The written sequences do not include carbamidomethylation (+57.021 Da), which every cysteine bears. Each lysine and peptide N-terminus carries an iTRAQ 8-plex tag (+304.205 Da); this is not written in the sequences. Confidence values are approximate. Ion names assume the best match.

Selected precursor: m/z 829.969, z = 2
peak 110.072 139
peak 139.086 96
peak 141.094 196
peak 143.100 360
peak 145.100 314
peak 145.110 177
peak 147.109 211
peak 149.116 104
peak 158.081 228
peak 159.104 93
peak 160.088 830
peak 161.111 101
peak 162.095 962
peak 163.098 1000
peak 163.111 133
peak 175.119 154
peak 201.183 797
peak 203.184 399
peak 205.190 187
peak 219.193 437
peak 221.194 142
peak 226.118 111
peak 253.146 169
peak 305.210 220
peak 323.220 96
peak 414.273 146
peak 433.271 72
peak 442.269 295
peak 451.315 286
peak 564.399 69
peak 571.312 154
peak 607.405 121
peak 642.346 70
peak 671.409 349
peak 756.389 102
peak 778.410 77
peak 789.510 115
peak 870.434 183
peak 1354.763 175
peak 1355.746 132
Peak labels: 451.32 y1 +K; 564.40 y2 +L; 789.51 y4 +PQ; 442.27 b1 +H; 571.31 b2 +E; 642.35 b3 +A; 756.39 b4 +N; 870.43 b5 +N; 414.27 a1; 110.07 immonium H; 305.21 whole tag
Top hit: HEANNPQLK
Certainty: 99%
Also possible: none
Modifications: only the fixed ones; Molecular formula: C58[13C]14H119N21[15N]2O21; Monoisotopic mass: 1657.9361 Da; Share of listed intensity explained: 18%; Bonds covered: 7 of 8; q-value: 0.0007; Protein match: Stress-induced-phosphoprotein 1 (STIP1, P31948); Organism: Homo sapiens; Observed mass: 1657.923 Da; Order taken from the database: P6-Q7

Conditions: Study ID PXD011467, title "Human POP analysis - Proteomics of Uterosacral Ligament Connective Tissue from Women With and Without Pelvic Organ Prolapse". Species of origin: Homo sapiens. Experimental condition: material: uterosacral ligament connective tissue. The protein sample was treated with trypsin for digestion. Acquisition instrument: Q Exactive.